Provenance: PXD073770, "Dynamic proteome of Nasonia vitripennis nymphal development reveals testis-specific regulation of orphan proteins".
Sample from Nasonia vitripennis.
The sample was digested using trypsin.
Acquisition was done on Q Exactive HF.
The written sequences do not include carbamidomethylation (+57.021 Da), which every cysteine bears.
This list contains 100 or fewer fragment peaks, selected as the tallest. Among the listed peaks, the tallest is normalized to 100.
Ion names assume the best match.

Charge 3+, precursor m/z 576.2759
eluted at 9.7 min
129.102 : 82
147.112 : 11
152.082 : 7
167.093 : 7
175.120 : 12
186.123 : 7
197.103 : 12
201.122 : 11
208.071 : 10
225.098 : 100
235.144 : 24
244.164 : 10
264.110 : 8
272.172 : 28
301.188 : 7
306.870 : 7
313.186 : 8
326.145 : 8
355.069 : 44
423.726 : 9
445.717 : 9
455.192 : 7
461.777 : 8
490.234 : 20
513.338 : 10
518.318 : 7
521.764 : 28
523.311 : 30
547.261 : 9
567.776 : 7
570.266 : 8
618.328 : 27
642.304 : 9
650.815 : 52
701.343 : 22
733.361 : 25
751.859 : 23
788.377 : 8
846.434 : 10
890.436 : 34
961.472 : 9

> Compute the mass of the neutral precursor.
M = (m/z − 1.00728) × 3 = 1725.806 Da.

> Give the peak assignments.
175.12 → y1
490.23 → y4
618.33 → y5
733.36 → y6
846.43 → y7
423.73 → y7 2+
961.47 → y8
650.82 → y11 2+
701.34 → y12 2+
751.86 → y13 2+
547.26 → y14 3+
225.10 → b2
326.15 → b3
642.30 → y11-NH3 2+
197.10 → a2
570.27 → parent-H2O 3+

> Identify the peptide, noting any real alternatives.
- SHTTPNQDLDKNNSR	almost certain